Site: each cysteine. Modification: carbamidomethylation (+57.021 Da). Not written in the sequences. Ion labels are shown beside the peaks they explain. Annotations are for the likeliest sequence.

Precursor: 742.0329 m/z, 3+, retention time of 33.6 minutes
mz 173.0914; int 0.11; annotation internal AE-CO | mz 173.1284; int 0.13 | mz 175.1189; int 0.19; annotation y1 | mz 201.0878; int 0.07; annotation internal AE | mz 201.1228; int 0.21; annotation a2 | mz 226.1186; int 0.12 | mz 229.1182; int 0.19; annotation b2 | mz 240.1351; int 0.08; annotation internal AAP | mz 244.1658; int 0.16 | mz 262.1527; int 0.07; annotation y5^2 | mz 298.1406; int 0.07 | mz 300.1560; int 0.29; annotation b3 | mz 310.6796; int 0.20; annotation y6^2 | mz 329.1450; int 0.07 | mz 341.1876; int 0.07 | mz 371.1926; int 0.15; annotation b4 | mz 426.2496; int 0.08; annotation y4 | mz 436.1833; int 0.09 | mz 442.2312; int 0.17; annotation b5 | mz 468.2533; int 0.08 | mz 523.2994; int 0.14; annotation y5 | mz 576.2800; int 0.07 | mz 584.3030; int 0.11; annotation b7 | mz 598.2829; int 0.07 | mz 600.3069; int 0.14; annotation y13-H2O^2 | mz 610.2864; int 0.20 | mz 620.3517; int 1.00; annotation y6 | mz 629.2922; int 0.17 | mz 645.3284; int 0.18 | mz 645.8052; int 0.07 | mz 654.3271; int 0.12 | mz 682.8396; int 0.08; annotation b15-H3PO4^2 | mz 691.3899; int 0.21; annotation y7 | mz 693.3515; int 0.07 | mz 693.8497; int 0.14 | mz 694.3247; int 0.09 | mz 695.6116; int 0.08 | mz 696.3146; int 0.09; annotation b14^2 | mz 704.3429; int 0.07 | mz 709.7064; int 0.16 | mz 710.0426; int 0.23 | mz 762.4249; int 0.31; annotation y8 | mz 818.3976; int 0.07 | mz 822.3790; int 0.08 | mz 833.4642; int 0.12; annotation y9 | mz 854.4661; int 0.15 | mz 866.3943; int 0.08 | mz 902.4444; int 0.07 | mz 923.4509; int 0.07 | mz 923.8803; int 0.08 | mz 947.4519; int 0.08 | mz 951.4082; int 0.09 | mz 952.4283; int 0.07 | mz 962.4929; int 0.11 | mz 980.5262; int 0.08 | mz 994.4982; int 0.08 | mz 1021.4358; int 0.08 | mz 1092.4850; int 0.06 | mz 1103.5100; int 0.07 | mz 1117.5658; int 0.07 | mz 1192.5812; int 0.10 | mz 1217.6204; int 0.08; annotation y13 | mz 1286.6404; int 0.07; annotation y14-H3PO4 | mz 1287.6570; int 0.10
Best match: DLAAAAAQKS[Phospho]PSAEAAAPPPGPR
Chance of being right: 80%
Alternatives: DLAAAAAQKSPS[Phospho]AEAAAPPPGPR (confidence 15%)
The peaks do not settle the modification site.
Organism: Mus musculus; Precursor neutral mass: 2223.077 Da

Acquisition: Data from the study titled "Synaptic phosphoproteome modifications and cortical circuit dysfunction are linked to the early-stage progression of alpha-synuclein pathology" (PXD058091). The sample was obtained from Mus musculus. Conditions of this sample: strain: C57; material: sensorimotor cortex homogenate; treatment: alpha-synuclein preformed fibrils; time: 3 months post-injection; extract: phosphopeptide enrichment (PolyMAC). Proteins were digested with trypsin. Acquired on Orbitrap Fusion Lumos with HCD.